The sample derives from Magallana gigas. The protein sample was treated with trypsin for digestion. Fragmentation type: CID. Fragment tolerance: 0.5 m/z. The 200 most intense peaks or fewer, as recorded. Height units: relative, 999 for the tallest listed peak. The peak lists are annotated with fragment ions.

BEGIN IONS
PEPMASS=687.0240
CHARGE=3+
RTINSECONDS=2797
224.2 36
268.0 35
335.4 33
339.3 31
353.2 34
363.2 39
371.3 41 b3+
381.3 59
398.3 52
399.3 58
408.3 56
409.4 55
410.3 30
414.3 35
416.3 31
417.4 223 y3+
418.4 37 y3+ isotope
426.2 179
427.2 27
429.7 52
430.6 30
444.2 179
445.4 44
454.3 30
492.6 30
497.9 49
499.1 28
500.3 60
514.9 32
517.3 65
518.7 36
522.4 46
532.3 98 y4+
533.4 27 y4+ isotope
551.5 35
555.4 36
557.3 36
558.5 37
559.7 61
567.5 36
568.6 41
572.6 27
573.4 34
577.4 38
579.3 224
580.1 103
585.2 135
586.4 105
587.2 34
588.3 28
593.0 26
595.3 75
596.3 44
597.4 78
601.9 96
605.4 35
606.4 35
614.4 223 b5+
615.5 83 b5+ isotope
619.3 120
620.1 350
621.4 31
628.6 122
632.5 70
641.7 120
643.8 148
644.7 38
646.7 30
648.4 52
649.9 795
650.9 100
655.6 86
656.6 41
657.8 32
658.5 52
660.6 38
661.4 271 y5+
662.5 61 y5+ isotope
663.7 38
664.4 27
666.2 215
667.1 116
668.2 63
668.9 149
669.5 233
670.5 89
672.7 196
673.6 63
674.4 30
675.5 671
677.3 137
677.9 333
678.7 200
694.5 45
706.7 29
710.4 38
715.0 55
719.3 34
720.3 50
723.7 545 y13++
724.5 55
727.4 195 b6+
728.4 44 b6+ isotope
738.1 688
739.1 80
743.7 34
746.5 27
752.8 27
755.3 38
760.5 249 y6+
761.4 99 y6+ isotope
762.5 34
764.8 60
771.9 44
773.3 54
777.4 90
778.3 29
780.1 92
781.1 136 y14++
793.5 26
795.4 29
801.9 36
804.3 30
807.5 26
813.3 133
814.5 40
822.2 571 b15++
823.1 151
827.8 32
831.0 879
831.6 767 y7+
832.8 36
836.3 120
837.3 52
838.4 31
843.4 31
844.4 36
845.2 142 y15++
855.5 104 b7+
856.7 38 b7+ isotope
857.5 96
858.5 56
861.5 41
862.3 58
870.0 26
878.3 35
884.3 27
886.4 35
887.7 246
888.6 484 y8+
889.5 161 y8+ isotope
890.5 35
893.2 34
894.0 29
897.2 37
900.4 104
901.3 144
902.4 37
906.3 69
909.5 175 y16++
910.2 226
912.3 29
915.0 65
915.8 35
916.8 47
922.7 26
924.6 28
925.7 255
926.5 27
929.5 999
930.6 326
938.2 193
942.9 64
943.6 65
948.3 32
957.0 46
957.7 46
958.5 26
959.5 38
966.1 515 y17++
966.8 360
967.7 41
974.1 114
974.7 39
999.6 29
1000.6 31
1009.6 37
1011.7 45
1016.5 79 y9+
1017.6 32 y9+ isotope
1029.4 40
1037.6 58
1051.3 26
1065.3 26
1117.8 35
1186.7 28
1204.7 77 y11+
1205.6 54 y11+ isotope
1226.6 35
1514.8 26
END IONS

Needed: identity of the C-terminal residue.
Arginine, written R.

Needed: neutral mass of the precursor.
2058.050 Da [(m/z − 1.00728) × 3].

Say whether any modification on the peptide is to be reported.
No modification to report.

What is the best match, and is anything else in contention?
KLEQDLKSTQGAVEDLER
Conf.: 0.90
Competing matches: none found

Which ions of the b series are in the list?
b3, b5, b6, b7 and b15.

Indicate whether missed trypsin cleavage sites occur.
2, C-terminal to K1 and K7.